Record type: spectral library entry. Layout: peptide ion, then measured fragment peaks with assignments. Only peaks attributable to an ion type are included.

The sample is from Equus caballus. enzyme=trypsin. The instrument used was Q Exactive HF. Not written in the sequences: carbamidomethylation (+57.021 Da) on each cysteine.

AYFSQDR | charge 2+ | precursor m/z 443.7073
136.0762;999 <imm(Y)>
158.0929;15 <y1-NH3>
175.1196;256 <y1>
207.1135;545 <a2>
216.0987;20 <internal SQ>
235.1086;90 <b2>
244.0942;15 <internal QD>
273.1206;45 <y2-NH3>
290.1471;16 <y2>
401.1799;40 <y3-NH3>
418.2070;53 <y3>
488.2108;20 <y4-NH3>
505.2378;357 <y4>
634.2972;41 <y5-H2O>
635.2833;42 <y5-NH3>
652.3073;464 <y5>
815.3693;18 <y6>
ID confidence: 0.99

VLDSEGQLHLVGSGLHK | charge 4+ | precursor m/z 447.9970
130.0868;201 <y1-NH3>
147.1134;278 <y1>
185.1656;999 <a2>
213.1604;229 <b2>
266.1619;263 <y2-H2O>
284.1727;298 <y2>
436.2306;89 <internal GQLH>
454.2777;53 <y4>
523.2971;54 <y5-H2O>
580.3228;91 <y6-H2O>
598.3324;396 <y6>
623.3565;143 <y12(2+)>
679.3854;122 <y7-H2O>
697.4005;447 <y7>
810.4838;357 <y8>
947.5450;227 <y9>
ID confidence: 0.99

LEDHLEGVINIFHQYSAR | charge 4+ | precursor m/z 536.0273
175.1200;305 <y1>
215.1393;229 <a2>
495.2206;216 <b4>
496.2534;338 <y4>
551.7781;208 <b10-H2O(2+)>
624.3104;915 <y5>
761.3690;999 <y6>
794.3686;172 <b7>
893.4379;363 <b8>
908.4377;943 <y7>
ID confidence: 0.99